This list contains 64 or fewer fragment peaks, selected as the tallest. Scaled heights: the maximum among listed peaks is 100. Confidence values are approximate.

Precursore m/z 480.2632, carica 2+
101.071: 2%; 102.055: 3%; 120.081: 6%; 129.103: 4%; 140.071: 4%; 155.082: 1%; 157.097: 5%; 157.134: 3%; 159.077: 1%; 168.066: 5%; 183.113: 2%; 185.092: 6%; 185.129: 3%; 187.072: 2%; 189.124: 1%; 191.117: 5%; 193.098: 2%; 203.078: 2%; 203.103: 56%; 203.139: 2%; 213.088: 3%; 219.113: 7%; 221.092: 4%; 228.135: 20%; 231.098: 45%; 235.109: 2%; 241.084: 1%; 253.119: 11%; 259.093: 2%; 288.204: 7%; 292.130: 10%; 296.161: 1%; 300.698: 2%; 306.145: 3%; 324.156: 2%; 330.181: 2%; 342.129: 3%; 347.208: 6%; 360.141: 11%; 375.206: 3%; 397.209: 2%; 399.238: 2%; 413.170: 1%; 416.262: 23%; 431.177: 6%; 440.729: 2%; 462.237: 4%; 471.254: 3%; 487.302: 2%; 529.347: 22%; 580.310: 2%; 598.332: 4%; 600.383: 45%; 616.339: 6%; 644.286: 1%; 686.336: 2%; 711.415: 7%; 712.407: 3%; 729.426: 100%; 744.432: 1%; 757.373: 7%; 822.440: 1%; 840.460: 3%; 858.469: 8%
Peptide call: TEEAIQRL
Confidence: confident
Theoretical neutral mass: 958.5084 Da | Error: +3.6 ppm | Intensity explained: 70% | Backbone bonds with an ion: 6 of 7 | Measured neutral mass: 958.512 Da | Termini: one end was not made by the enzyme | Residues the ladder does not order: R7-L8
Labelled peaks: 729.43 y6, 203.10 a2, 231.10 b2, 600.38 y5, 416.26 y3, 529.35 y4, 360.14 b3, 858.47 y7, 711.42 y6-H2O, 288.20 y2, 431.18 b4, 185.13 internal AI, 342.13 b3-H2O, 712.41 y6-NH3, 102.06 immonium E, 213.09 b2-H2O, 840.46 y7-H2O, 157.13 internal AI-CO, 471.25 precursor-H2O 2+, 101.07 immonium Q, 259.09 internal EE, 399.24 y3-NH3, 300.70 y5 2+, 241.08 internal EE-H2O, 413.17 b4-H2O

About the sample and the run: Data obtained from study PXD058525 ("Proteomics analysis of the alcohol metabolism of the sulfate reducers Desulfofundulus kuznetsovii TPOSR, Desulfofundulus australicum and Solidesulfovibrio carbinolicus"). Conditions of this sample: organism: Desulfofundulus kuznetsovii; strain: TPOSR; material: cells; genotype: wild type; treatment: electron donor: lactate (control); dose: 20 mM; time: mid-exponential phase; setting: 55 °C. The proteins were cleaved with trypsin. How were the spectra acquired? On Orbitrap Exploris 480, using HCD.